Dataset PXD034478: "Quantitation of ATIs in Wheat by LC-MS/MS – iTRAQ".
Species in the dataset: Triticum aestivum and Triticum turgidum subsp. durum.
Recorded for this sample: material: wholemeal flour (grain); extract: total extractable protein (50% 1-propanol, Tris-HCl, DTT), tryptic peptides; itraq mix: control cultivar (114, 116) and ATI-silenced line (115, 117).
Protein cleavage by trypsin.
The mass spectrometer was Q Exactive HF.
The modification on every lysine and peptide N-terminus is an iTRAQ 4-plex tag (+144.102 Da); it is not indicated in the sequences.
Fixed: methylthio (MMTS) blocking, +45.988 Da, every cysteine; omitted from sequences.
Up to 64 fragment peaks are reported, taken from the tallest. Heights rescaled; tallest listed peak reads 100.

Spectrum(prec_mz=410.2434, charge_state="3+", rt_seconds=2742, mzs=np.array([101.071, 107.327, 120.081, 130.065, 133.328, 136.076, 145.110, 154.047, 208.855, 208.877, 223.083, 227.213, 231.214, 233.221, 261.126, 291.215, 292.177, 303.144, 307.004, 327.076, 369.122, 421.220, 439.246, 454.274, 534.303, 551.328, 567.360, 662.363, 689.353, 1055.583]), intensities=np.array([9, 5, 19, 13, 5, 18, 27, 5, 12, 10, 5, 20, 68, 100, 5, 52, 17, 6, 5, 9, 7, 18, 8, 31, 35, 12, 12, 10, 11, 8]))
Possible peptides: {"FEIQLYK": "50%", "FELQLYK": "50%"}
Neutral mass: 1227.708 Da
Peaks accounted for (top candidate): 291.215 is y_1; 534.303 is b_3; 454.274 is y_2; 145.110 is whole tag; 120.081 is F immonium; 421.220 is b_2; 136.076 is Y immonium; 292.177 is b_1; 567.360 is y_3; 662.363 is b_4; 101.071 is Q immonium